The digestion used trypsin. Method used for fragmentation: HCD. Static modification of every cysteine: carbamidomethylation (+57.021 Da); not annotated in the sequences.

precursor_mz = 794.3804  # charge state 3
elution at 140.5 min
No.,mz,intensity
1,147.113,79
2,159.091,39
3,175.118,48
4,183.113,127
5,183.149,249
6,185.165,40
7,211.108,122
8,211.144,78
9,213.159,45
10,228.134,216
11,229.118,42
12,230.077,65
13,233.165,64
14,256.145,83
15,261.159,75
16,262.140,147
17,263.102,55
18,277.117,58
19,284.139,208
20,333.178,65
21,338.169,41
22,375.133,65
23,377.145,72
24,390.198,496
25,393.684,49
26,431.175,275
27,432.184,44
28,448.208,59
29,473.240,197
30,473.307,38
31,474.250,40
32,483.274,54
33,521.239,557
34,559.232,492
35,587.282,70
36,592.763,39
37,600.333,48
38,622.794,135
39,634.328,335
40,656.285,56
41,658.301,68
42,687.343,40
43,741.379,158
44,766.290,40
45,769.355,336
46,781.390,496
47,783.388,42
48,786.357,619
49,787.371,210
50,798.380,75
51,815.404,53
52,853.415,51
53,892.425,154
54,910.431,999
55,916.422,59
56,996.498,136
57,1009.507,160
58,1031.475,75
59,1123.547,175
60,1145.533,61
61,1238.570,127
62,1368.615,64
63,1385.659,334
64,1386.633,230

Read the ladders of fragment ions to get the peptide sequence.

Neutral mass 2380.119 Da (precursor m/z 794.3804, 3+).

y ladder, starting at 19.018 for water plus a proton, read from the C-terminus:
y1 147.113: +128.095 = K
y2 262.140: +115.027 = D
y3 333.178: +71.038 = A
y4 390.198: +57.020 = G
y5 521.239: +131.041 = M
y6 634.328: +113.089 = L/I
y7 781.390: +147.062 = F
y8 910.431: +129.041 = E
y9 1009.507: +99.076 = V
y10 1123.547: +114.040 = N
y11 1238.570: +115.023 = D
MH+ exceeds the last y ion by 1142.56, corresponding to a stretch of undetermined residues

The b series goes from the N-terminus, and its starting value is a proton (1.007):
b2 228.134: +227.127 = a gap that fits A + R, or L/I + N, or Q + V (order open)
b? 658.301: +430.167 = a stretch of undetermined residues
b? 786.357: +128.056 = Q
b? 996.498: +210.141 = a gap that fits L/I + P (order open)

b 996.498 plus y 1238.570 differs from the neutral mass plus two protons by 147.07 = F

Partial sequence: {227.127}{430.167}Q{210.141}FDNVEFLMGADK. Any L could be I.

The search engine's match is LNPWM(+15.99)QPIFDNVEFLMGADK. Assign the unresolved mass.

227.127: LN, 227.127 by calculation
430.167: PWM(+15.99), 430.167 by calculation
210.141: PI, 210.137 by calculation
Total: 2380.123 Da calculated, 2380.119 Da from the precursor.

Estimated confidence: 0.99
Assigned peaks: y1 (147.113) | imm(W) (159.091) | int PI-CO (183.149) | b2-NH3 (211.108) | int PI (211.144) | b2 (228.134) | int VE (229.118) | int DN (230.077) | int IF-CO (233.165) | int PW-CO (256.145) | int IF (261.159) | y2 (262.140) | int FD (263.102) | int EF (277.117) | int PW (284.139) | y3 (333.178) | int MGAD (375.133) | int FDN (377.145) | y4 (390.198) | int PWM(+15.99) (431.175) | int PIFD (473.240) | y5 (521.239) | int PWM(+15.99)Q (559.232) | int PIFDN (587.282) | y6 (634.328) | int PWM(+15.99)QP (656.285) | b5 (658.301) | y7 (781.390) | b6 (786.357) | y15-H2O++ (853.415) | y8-H2O (892.425) | y8 (910.431) | b8 (996.498) | y9 (1009.507) | y10 (1123.547) | y11 (1238.570) | y12-NH3 (1368.615)